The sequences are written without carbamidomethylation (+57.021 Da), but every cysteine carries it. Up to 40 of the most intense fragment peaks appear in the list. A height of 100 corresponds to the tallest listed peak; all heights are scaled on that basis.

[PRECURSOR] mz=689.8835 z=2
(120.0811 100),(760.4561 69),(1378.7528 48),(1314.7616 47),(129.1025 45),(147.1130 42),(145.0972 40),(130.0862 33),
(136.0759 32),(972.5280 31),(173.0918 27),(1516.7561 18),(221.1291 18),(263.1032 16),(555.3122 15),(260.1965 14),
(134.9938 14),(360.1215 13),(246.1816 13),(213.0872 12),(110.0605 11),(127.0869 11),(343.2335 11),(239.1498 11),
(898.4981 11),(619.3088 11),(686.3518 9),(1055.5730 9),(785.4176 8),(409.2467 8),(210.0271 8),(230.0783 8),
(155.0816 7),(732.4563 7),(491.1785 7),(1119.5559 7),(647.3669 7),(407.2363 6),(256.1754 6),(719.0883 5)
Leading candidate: VRFMIIPDM(ox)LK - 99%
Mods: oxidation on M9
Elemental formula: C63H107N15O15S2
Share of listed intensity explained: 61%
Backbone bonds with an ion: 6 of 10
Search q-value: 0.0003
Observed mass: 1377.752 Da
Stretches of unproven order: V1-R2, F3-I5, P7-D8
Identified fragments: 120.08 Imm-F, 129.10 y1-H2O, 130.09 y1-NH3, 147.11 y1, 213.09 int. PD, 239.15 b2-NH3, 256.18 b2, 260.20 y2, 343.23 y3-CH4SO, 360.12 int. PDM(ox), 407.24 y3, 555.31 y5-CH4SO, 619.31 y5, 647.37 b5, 732.46 a6, 760.46 b6, 972.53 b8, 1055.57 b9-CH4SO, 1119.56 b9, 1378.75 precursor

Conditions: Organism of origin: Brachypodium distachyon. Enzymatic digestion was performed using trypsin. Note that the instrument was Q Exactive HF. These are deconvoluted peaks, so an ion of higher charge, the precursor included, can appear at its 1+ m/z.